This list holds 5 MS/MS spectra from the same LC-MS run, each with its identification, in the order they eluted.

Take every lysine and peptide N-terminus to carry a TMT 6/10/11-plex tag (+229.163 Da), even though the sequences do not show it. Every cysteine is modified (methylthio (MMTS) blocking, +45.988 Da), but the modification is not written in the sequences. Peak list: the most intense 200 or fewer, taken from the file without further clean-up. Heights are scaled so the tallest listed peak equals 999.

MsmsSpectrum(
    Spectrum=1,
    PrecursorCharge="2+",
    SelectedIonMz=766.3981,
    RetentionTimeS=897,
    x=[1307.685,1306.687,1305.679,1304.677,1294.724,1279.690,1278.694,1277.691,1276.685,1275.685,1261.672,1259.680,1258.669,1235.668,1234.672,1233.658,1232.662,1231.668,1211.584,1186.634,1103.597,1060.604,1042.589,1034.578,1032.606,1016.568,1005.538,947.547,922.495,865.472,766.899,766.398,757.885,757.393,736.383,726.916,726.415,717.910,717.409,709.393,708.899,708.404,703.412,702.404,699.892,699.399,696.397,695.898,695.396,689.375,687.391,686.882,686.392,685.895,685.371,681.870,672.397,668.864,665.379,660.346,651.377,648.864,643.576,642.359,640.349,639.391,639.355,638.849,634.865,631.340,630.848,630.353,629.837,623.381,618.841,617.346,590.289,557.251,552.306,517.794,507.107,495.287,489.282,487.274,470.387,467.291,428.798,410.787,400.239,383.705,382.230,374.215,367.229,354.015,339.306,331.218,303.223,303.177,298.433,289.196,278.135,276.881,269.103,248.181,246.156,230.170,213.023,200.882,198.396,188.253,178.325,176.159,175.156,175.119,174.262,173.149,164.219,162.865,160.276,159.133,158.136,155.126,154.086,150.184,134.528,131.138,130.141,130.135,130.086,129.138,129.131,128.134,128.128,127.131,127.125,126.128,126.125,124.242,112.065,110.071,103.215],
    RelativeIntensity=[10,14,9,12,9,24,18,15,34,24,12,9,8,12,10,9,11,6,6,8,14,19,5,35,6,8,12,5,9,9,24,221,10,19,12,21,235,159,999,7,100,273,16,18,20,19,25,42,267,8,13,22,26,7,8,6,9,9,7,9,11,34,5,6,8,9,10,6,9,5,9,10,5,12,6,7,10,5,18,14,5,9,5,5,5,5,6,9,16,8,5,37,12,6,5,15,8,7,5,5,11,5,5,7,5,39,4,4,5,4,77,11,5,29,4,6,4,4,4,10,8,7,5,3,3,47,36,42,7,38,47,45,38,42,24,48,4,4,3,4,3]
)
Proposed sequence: TS(ph)SKSEAGAR 90%
Mods: phosphorylation on S2
Precursor neutral mass: 1530.782 Da
Fragment annotation: 126.125 = reporter ion | 126.128 = reporter ion | 127.125 = reporter ion | 127.131 = reporter ion | 128.128 = reporter ion | 128.134 = reporter ion | 129.131 = reporter ion | 129.138 = reporter ion | 130.135 = reporter ion | 130.141 = reporter ion | 131.138 = reporter ion | 175.119 = y1 | 230.170 = cleaved tag | 246.156 = y2 | 303.177 = y3 | 303.223 = a1 | 331.218 = b1 | 374.215 = y4 | 400.239 = b2-H3PO4 | 487.274 = b3-H3PO4 | 517.794 = y8^2+ | 552.306 = y9-H3PO4^2+ | 557.251 = a3 | 590.289 = y6 | 630.353 = b9-H3PO4^2+ | 717.409 = parent-H3PO4^2+ | 717.910 = parent-H3PO4^2+ iso1 | 757.393 = parent-H2O^2+ | 757.885 = parent-NH3^2+ | 766.398 = parent^2+ | 766.899 = parent^2+ iso1 | 947.547 = y7 | 1016.568 = y8-H2O | 1034.578 = y8 | 1060.604 = b6-H3PO4 | 1103.597 = y9-H3PO4

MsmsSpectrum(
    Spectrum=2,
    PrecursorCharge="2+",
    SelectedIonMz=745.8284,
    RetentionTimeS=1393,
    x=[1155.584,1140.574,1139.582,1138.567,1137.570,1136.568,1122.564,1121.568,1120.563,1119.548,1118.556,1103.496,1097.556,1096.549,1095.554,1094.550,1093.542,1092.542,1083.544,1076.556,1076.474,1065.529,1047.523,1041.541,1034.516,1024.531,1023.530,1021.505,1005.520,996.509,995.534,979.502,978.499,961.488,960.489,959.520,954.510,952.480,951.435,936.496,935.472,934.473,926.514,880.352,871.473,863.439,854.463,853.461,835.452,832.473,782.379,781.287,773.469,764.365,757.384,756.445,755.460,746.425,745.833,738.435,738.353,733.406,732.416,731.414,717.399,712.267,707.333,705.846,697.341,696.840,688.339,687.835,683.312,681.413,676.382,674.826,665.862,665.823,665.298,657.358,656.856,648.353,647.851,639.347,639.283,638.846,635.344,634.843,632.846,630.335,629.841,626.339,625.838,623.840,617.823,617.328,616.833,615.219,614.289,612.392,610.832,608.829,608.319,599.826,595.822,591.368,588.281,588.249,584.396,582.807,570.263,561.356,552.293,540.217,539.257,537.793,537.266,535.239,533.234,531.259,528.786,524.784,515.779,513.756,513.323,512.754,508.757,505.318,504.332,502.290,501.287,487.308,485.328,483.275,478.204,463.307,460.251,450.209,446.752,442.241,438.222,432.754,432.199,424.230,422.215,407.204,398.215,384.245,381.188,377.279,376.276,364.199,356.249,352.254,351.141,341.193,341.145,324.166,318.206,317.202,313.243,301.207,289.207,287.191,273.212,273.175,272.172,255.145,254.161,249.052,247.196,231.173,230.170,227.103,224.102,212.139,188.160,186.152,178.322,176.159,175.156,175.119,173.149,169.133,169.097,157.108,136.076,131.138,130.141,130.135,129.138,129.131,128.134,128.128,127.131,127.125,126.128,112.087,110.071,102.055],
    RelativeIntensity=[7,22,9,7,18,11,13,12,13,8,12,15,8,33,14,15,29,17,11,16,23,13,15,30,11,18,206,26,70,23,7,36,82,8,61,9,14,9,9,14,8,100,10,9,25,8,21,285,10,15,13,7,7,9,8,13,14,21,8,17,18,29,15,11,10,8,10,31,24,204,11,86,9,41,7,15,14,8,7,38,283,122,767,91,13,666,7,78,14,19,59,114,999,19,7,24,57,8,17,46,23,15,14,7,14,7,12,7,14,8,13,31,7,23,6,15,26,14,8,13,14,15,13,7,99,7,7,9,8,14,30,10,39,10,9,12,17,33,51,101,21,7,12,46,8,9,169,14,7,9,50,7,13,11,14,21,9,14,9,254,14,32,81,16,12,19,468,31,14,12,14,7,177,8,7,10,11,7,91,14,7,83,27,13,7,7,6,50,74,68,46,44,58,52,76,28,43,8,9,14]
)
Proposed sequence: SPVVS(ph)GDTS(ph)PR 99%
Mods: phosphorylation on S5 and phosphorylation on S9
Precursor neutral mass: 1489.642 Da
Fragment annotation: 112.087 = immonium R-NH3 | 126.128 = reporter ion | 127.125 = reporter ion | 127.131 = reporter ion | 128.128 = reporter ion | 128.134 = reporter ion | 129.131 = reporter ion | 129.138 = reporter ion | 130.135 = reporter ion | 130.141 = reporter ion | 131.138 = reporter ion | 157.108 = y1-H2O | 175.119 = y1 | 230.170 = cleaved tag | 231.173 = cleaved tag iso1 | 254.161 = y2-H2O | 255.145 = y2-NH3 | 272.172 = y2 | 273.175 = y2 iso1 | 289.207 = a1 | 317.202 = b1 | 318.206 = b1 iso1 | 341.193 = y3-H3PO4 | 442.241 = y4-H3PO4 | 485.328 = a3 | 513.323 = b3 | 540.217 = y4 | 584.396 = a4 | 612.392 = b4 | 614.289 = y6-H3PO4 | 681.413 = b5-H3PO4 | 696.840 = parent-H3PO4^2+ | 697.341 = parent-H3PO4^2+ iso1 | 712.267 = y6 | 738.435 = b6-H3PO4 | 745.833 = parent^2+ | 781.287 = y7-H3PO4 | 853.461 = b7-H3PO4 | 854.463 = b7-H3PO4 iso1 | 880.352 = y8-H3PO4 | 951.435 = b7 | 954.510 = b8-H3PO4 | 1076.474 = y10-H3PO4

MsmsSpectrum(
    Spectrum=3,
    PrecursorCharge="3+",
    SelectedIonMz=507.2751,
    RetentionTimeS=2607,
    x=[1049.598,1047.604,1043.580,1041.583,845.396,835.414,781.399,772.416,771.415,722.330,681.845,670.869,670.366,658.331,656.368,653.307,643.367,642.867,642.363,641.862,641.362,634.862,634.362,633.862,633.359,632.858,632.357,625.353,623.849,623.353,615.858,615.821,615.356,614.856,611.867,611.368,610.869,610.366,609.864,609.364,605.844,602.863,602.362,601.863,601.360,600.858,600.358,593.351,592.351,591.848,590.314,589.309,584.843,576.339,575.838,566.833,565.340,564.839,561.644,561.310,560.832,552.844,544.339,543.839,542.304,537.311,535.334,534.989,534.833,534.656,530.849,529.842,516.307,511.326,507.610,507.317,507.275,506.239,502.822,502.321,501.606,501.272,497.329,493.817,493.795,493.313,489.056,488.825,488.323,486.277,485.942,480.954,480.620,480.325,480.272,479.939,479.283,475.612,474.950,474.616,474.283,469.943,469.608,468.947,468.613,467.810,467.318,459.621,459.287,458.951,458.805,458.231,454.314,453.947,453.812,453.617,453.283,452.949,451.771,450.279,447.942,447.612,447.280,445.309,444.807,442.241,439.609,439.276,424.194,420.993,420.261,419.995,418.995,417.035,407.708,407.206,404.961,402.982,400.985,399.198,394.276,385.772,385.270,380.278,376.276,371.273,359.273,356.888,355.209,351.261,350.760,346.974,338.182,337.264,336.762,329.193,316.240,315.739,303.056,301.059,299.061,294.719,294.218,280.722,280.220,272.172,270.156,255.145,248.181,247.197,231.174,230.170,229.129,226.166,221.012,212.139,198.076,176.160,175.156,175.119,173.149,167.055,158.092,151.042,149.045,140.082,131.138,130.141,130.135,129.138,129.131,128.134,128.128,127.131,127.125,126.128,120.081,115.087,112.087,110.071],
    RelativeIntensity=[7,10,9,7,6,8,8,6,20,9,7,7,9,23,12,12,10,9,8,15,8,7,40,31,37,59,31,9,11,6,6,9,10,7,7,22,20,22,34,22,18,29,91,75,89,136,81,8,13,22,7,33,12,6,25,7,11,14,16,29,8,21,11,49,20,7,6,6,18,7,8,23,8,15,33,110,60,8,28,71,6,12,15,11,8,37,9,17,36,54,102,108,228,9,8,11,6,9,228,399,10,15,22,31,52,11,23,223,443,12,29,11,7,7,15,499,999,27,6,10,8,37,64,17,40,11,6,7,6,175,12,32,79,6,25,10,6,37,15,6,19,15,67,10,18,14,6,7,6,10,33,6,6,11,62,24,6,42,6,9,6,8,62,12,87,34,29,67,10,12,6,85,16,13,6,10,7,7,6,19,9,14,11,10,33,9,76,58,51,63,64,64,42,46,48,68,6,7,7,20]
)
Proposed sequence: KLS(ph)FSM(ox)PR 98%
Mods: phosphorylation on S3 and oxidation on M6
Precursor neutral mass: 1518.803 Da
Fragment annotation: 112.087 = immonium R-NH3 | 120.081 = immonium F | 126.128 = reporter ion | 127.125 = reporter ion | 127.131 = reporter ion | 128.128 = reporter ion | 128.134 = reporter ion | 129.131 = reporter ion | 129.138 = reporter ion | 130.135 = reporter ion | 130.141 = reporter ion | 131.138 = reporter ion | 158.092 = y1-NH3 | 175.119 = y1 | 230.170 = cleaved tag | 231.174 = cleaved tag iso1 | 255.145 = y2-NH3 | 272.172 = y2 | 294.218 = b1^2+ | 294.719 = b1^2+ iso1 | 350.760 = b2^2+ | 351.261 = b2^2+ iso1 | 355.209 = y3-CH4SO | 385.270 = b3-H3PO4^2+ | 385.772 = b3-H3PO4^2+ iso1 | 442.241 = y4-CH4SO | 458.805 = b4-H3PO4^2+ | 474.616 = parent-H3PO4^3+ | 474.950 = parent-H3PO4^3+ iso1 | 485.942 = parent-CH4SO^3+ | 486.277 = parent-CH4SO^3+ iso1 | 501.272 = parent-H2O^3+ | 501.606 = parent-H2O^3+ iso1 | 502.321 = b5-H3PO4^2+ | 502.822 = b5-H3PO4^2+ iso1 | 507.275 = parent^3+ | 507.610 = parent^3+ iso1 | 542.304 = b5-H2O^2+ | 575.838 = b6-H3PO4^2+ | 576.339 = b6-H3PO4^2+ iso1 | 589.309 = y5-CH4SO | 590.314 = y5-CH4SO iso1 | 615.821 = b6-H2O^2+ | 653.307 = y5 | 722.330 = y6-H3PO4 | 835.414 = y7-H3PO4

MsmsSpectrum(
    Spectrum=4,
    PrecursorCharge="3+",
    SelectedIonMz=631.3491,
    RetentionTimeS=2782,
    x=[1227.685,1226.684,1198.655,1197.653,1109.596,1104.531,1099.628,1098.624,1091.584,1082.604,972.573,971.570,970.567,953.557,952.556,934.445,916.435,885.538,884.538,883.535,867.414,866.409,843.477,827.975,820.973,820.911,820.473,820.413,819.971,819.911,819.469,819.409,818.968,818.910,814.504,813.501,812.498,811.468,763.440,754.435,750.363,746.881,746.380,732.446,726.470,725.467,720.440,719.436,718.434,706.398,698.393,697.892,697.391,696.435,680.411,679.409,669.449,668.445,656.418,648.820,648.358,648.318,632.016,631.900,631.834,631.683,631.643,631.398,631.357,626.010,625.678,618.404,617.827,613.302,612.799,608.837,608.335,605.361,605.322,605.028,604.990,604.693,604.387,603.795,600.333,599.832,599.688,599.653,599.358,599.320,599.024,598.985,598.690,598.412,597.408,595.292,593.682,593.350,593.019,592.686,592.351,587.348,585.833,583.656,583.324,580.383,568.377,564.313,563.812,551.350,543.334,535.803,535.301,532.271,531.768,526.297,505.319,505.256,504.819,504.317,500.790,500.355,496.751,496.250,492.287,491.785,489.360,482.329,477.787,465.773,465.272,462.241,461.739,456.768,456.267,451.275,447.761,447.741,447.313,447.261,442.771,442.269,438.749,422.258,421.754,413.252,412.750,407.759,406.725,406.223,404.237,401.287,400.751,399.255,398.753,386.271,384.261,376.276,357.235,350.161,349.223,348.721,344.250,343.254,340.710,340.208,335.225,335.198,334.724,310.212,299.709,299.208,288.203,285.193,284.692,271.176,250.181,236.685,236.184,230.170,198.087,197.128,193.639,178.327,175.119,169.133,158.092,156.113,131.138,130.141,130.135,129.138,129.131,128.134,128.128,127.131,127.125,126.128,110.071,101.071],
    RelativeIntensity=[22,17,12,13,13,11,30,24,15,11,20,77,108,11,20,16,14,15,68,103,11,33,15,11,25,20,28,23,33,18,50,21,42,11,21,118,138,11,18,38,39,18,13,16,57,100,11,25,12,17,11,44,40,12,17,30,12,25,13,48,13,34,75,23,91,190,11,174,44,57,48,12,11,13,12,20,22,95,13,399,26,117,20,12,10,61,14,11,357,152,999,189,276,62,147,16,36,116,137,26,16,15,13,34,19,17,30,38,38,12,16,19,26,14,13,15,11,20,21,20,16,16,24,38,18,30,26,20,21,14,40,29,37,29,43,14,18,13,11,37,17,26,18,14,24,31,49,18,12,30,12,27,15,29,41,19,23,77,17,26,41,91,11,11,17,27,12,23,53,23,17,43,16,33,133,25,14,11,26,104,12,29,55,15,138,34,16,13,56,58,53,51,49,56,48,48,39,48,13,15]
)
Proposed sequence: RLS(ph)QQSASGAPVLLR 99%
Mods: phosphorylation on S3
Precursor neutral mass: 1891.025 Da
Fragment annotation: 101.071 = immonium Q | 126.128 = reporter ion | 127.125 = reporter ion | 127.131 = reporter ion | 128.128 = reporter ion | 128.134 = reporter ion | 129.131 = reporter ion | 129.138 = reporter ion | 130.135 = reporter ion | 130.141 = reporter ion | 131.138 = reporter ion | 158.092 = y1-NH3 | 175.119 = y1 | 193.639 = b1^2+ | 230.170 = cleaved tag | 250.181 = b2^2+ | 271.176 = y2-NH3 | 284.692 = b3-H3PO4^2+ | 285.193 = b3-H3PO4^2+ iso1 | 288.203 = y2 | 299.208 = y5^2+ | 299.709 = y5^2+ iso1 | 310.212 = internal PVL | 334.724 = y6^2+ | 335.225 = y6^2+ iso1 | 348.721 = b4-H3PO4^2+ | 349.223 = b4-H3PO4^2+ iso1 | 384.261 = y3-NH3 | 386.271 = b1 | 401.287 = y3 | 412.750 = b5-H3PO4^2+ | 413.252 = b5-H3PO4^2+ iso1 | 442.269 = y9^2+ | 442.771 = y9^2+ iso1 | 456.267 = b6-H3PO4^2+ | 456.768 = b6-H3PO4^2+ iso1 | 461.739 = b5^2+ | 462.241 = b5^2+ iso1 | 482.329 = b2-NH3 | 491.785 = b7-H3PO4^2+ | 492.287 = b7-H3PO4^2+ iso1 | 496.250 = b6-H2O^2+ | 496.751 = b6-H2O^2+ iso1 | 500.355 = y4 | 505.256 = b6^2+ | 531.768 = b7-H2O^2+ | 532.271 = b7-H2O^2+ iso1 | 535.301 = b8-H3PO4^2+ | 535.803 = b8-H3PO4^2+ iso1 | 563.812 = b9-H3PO4^2+ | 564.313 = b9-H3PO4^2+ iso1 | 568.377 = b3-H3PO4 | 580.383 = y5-NH3 | 597.408 = y5 | 598.412 = y5 iso1 | 598.690 = parent-H3PO4^3+ | 603.795 = b9-H2O^2+ | 612.799 = b9^2+ | 613.302 = b9^2+ iso1 | 625.678 = parent-NH3^3+ | 626.010 = parent-NH3^3+ iso1 | 648.318 = b10^2+ | 648.358 = y13-H3PO4^2+ | 648.820 = b10^2+ iso1 | 668.445 = y6 | 669.449 = y6 iso1 | 696.435 = b4-H3PO4 | 697.391 = b12-H3PO4^2+ | 697.892 = b12-H3PO4^2+ iso1 | 698.393 = b12-H3PO4^2+ iso2 | 725.467 = y7 | 726.470 = y7 iso1 | 746.380 = b12^2+ | 746.881 = b12^2+ iso1 | 812.498 = y8 | 813.501 = y8 iso1 | 814.504 = y8 iso2 | 883.535 = y9 | 884.538 = y9 iso1 | 885.538 = y9 iso2 | 952.556 = y10-H2O | 953.557 = y10-H2O iso1 | 970.567 = y10 | 971.570 = y10 iso1 | 972.573 = y10 iso2 | 1098.624 = y11 | 1099.628 = y11 iso1 | 1197.653 = b10-H3PO4 | 1198.655 = b10-H3PO4 iso1 | 1226.684 = y12 | 1227.685 = y12 iso1

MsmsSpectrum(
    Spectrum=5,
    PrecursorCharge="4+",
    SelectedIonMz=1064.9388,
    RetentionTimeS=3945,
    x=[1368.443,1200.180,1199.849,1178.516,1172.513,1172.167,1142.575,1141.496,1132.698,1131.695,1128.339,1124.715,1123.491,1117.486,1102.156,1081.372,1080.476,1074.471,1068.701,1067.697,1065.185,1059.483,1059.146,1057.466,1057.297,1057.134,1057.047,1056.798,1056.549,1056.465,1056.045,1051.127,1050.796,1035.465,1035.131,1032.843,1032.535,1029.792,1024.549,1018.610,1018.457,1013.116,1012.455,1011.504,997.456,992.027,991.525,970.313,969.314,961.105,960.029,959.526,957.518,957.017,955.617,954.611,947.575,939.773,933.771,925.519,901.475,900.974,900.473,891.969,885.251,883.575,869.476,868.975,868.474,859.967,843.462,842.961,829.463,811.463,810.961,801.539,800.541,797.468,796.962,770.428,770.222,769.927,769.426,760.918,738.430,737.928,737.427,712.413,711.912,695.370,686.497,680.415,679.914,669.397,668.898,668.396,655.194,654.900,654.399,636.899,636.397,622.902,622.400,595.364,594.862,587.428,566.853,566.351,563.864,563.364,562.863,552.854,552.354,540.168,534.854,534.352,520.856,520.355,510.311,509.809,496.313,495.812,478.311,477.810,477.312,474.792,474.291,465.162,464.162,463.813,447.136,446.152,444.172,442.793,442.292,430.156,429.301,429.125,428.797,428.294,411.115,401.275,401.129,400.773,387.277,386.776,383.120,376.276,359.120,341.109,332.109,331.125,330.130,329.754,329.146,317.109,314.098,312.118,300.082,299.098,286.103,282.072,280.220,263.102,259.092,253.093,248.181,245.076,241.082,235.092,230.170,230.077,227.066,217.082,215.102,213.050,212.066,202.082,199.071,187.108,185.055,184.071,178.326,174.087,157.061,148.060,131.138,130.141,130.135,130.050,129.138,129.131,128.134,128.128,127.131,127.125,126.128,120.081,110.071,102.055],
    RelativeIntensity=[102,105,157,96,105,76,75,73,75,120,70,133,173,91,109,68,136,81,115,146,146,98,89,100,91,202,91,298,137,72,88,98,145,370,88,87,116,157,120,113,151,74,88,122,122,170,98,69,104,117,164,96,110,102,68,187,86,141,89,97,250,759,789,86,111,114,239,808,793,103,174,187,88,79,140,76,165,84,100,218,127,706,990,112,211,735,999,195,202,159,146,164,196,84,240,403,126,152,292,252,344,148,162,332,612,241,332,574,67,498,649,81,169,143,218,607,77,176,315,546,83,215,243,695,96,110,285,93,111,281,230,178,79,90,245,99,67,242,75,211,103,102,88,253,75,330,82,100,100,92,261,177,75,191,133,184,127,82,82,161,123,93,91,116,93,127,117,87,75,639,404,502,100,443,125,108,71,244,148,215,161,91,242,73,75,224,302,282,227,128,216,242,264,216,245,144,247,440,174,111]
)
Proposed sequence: KVNM(ox)ALGFSDFDLS(ph)EGDDDDHDGDDAENDVDNSE 98%
Mods: oxidation on M4 and phosphorylation on S14
Precursor neutral mass: 4255.726 Da
Fragment annotation: 102.055 = immonium E | 110.071 = immonium H | 120.081 = immonium F | 126.128 = reporter ion | 127.125 = reporter ion | 127.131 = reporter ion | 128.128 = reporter ion | 128.134 = reporter ion | 129.131 = reporter ion | 129.138 = reporter ion | 130.050 = y1-H2O | 130.135 = reporter ion | 130.141 = reporter ion | 131.138 = reporter ion | 148.060 = y1 | 217.082 = y2-H2O | 230.170 = cleaved tag | 235.092 = y2 | 299.098 = internal DNS-H2O | 317.109 = internal DNS | 329.146 = internal NDV | 330.130 = internal DVD | 331.125 = y3-H2O | 332.109 = y3-NH3 | 341.109 = internal END-H2O | 359.120 = internal END | 400.773 = b3^2+ | 401.275 = b3^2+ iso1 | 430.156 = internal DAEN | 444.172 = internal NDVD | 446.152 = y4-H2O | 447.136 = y4-NH3 | 464.162 = y4 | 465.162 = internal SDFD | 474.291 = b4^2+ | 474.792 = b4^2+ iso1 | 509.809 = b5^2+ | 510.311 = b5^2+ iso1 | 566.351 = b6^2+ | 566.853 = b6^2+ iso1 | 587.428 = b1 | 594.862 = b7^2+ | 595.364 = b7^2+ iso1 | 668.396 = b8^2+ | 668.898 = b8^2+ iso1 | 669.397 = b8^2+ iso2 | 686.497 = b2 | 711.912 = b9^2+ | 712.413 = b9^2+ iso1 | 760.918 = b10-NH3^2+ | 769.426 = b10^2+ | 769.927 = b10^2+ iso1 | 770.428 = b10^2+ iso2 | 800.541 = b3 | 801.539 = b3 iso1 | 842.961 = b11^2+ | 843.462 = b11^2+ iso1 | 883.575 = b4-CH4SO | 900.473 = b12^2+ | 900.974 = b12^2+ iso1 | 901.475 = b12^2+ iso2 | 947.575 = b4 | 954.611 = b5-CH4SO | 955.617 = b5-CH4SO iso1 | 957.017 = b13^2+ | 957.518 = b13^2+ iso1 | 991.525 = b14-H3PO4^2+ | 992.027 = b14-H3PO4^2+ iso1 | 1018.610 = b5 | 1056.045 = b15-H3PO4^2+ | 1056.549 = b15-H3PO4^2+ iso1 | 1057.047 = b15-H3PO4^2+ iso2 | 1067.697 = b6-CH4SO | 1068.701 = b6-CH4SO iso1 | 1124.715 = b7-CH4SO | 1131.695 = b6 | 1132.698 = b6 iso1

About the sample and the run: The sample analysed here came from Mus musculus. Conditions of this sample: strain: C57BL/6J; material: quadriceps muscle; extract: TiO2 phosphopeptide enrichment (acetyl-lysine flow-through); sex: male; mixed groups: young, aged, aged + Corylin, pooled reference. Proteolysis: trypsin. Instrument: Orbitrap Fusion Lumos.